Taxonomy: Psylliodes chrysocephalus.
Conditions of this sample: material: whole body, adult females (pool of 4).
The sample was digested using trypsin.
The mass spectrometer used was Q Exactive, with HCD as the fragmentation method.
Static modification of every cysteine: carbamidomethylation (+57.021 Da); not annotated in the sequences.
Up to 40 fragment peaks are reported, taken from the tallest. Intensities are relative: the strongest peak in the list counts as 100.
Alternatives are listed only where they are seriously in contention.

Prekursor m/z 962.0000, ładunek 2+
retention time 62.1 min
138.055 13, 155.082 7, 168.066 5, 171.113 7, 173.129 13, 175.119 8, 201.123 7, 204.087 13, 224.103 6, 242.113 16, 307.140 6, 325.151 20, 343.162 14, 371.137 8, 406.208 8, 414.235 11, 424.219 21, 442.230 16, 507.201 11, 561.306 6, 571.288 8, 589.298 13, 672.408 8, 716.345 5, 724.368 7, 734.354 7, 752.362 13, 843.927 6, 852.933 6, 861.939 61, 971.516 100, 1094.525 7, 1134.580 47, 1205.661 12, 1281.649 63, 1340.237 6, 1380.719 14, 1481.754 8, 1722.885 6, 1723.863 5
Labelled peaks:
- y1 +R, 175.119
- y6, 672.408
- y9 +PSD, 971.516
- y10 +Y, 1134.580
- y11 +F, 1281.649
- y12 +V, 1380.719
- y13 +T, 1481.754
- y16 +PGS, 1722.885
- y16++, 861.939
- b2 +SI, 201.123
- b5 +PGS, 442.230
- y16-H2O++, 852.933
- b5-H2O, 424.219
- a2, 173.129
- a5, 414.235
- internal PG, 155.082
- internal VA, 171.113
- internal PGS-H2O, 224.103
- internal PGS, 242.113
- internal PGST, 343.162
- internal PGSTVF, 589.298
Peptide matches:
1) SIPGSTVFYPSDVVAVER - 0.90
Modifications: none | Chemical formula: C87H135N21O28 | Calculated monoisotopic mass: 1921.9785 Da | Explained intensity: 73% | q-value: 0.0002 | Protein: transketolase (PSYICH_LOCUS14143, A0A9P0DD90) | Location: 438-455 | Species: Psylliodes chrysocephalus | Order not fixed by the main ion series: S1-I2, P3-S5, P10-D12, V13-E17